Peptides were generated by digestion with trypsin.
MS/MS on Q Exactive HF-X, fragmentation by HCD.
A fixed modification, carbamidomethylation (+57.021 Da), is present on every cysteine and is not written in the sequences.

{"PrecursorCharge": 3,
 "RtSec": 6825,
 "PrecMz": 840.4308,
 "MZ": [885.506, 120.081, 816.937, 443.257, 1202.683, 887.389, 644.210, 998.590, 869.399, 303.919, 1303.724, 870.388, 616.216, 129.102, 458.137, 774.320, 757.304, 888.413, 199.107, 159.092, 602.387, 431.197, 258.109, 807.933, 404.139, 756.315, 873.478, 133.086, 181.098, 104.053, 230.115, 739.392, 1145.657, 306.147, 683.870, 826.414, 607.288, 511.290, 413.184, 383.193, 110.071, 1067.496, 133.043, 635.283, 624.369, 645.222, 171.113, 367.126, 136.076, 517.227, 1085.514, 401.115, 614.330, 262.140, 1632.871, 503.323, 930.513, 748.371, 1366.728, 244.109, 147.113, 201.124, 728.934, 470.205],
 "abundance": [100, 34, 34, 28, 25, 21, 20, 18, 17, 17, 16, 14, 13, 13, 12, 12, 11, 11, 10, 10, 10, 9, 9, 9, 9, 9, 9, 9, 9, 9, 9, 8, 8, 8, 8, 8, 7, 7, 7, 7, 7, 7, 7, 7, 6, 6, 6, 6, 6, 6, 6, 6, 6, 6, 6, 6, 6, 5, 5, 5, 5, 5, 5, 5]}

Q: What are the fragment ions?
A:
147.113,y1
262.140,y2
503.323,y4
602.387,y5
885.506,y8
443.257,y8++
998.590,y9
1145.657,y10
1202.683,y11
1303.724,y12
1632.871,y15
816.937,y15++
873.478,y16++
258.109,b2
774.320,b6
1085.514,b9
129.102,y1-H2O
807.933,y15-H2O++
401.115,b3-NH3
458.137,b4-NH3
644.210,b5-NH3
756.315,b6-H2O
757.304,b6-NH3
869.399,b7-H2O
870.388,b7-NH3
1067.496,b9-H2O
230.115,a2
171.113,PT-CO internal
181.098,PT-H2O internal
199.107,PT internal
244.109,GW internal
306.147,TGF internal
383.193,PADV internal
404.139,CGW internal
431.197,PTMT internal
511.290,PADVK internal
517.227,CGWL internal
624.369,PADVKL internal
635.283,PTMTGF internal
104.053,imm. M
120.081,imm. F
133.043,imm. C(cam)
159.092,imm. W

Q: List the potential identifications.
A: QECGWLLPTMTGFLPADVKLDK
Probability correct: 0.99
Could also be: none

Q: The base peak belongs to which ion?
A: The m/z 885.506 peak is y8, meaning the last 8 residues (PADVKLDK), charge 1+.

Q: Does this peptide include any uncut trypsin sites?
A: Yes, 1: after K19.

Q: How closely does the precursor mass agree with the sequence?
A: With a calculated m/z of 840.4273, the error comes to +4.2 ppm.

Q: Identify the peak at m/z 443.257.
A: Ion: y8++. m/z: 443.257. Corresponds to the last 8 residues (PADVKLDK), charge 2+.